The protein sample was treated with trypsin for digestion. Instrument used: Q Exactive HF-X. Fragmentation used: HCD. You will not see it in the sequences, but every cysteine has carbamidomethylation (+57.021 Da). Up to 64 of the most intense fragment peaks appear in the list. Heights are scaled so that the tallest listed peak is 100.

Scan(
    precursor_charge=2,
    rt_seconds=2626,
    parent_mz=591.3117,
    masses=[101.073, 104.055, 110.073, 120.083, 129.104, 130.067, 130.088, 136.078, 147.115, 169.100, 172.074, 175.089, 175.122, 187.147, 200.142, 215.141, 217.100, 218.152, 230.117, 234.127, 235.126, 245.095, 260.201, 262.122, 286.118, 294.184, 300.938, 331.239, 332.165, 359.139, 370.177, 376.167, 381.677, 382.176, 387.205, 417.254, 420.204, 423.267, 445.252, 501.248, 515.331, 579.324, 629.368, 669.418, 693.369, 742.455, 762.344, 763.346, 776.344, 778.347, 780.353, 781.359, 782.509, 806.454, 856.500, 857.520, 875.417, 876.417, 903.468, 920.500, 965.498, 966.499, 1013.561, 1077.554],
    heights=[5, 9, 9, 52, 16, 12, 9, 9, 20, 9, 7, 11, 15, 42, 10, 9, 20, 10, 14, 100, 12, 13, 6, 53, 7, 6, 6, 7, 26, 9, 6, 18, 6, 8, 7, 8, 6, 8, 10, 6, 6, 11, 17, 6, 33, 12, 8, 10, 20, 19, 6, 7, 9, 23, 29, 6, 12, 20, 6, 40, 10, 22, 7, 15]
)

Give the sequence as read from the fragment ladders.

The neutral mass calculated from the precursor m/z 591.3117 and charge 2+ is 1180.609 Da.

The y series is read from the C-terminus and starts from water plus a proton (19.018):
y1 147.115: +128.097 = K
y2 218.152: +71.037 = A
y3 331.239: +113.087 = L/I
y5 579.324: +248.085 = perhaps M(+15.99) + T (order unknown)
y6 693.369: +114.045 = N
y7 806.454: +113.085 = L/I
y8 920.500: +114.046 = N
From: last y ion; to: whole peptide (MH+); difference: 261.12 = perhaps F + N (order unknown)

b series, N-terminal end first, starting from the mass of a proton (1.007):
b2 262.122: +261.115 = perhaps F + N (order unknown)
b3 376.167: +114.045 = N

Sequence with mass gaps: <261.115>NLN<248.085>LAK. L stands for leucine or isoleucine, which have the same mass.

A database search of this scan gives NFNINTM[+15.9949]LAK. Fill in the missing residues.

- NF: calculated 261.111, observed 261.115
- TM[+15.9949]: calculated 248.083, observed 248.085
Calculated mass 1180.591 Da; observed 1180.609 Da.

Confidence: 99%
Assignments: y1 147.115, y2 218.152, y3 331.239, y5 579.324, y6 693.369, y7 806.454, y8 920.500, b2 262.122, b3 376.167, y1-H2O 129.104, y1-NH3 130.088, y2-H2O 200.142, y6-CH4SO 629.368, y7-CH4SO 742.455, y8-CH4SO 856.500, y8-NH3 903.468, b2-NH3 245.095, b3-NH3 359.139, a2 234.127, imm(M) 104.055, imm(F) 120.083
Probable co-eluting peptide: HPANMQTIVGSMNPDR, 3+, precursor 589.95. Ions: y1 175.122, y3 387.205, b4 420.204, y4 501.248, y7 776.344, b7 780.353, y8 875.417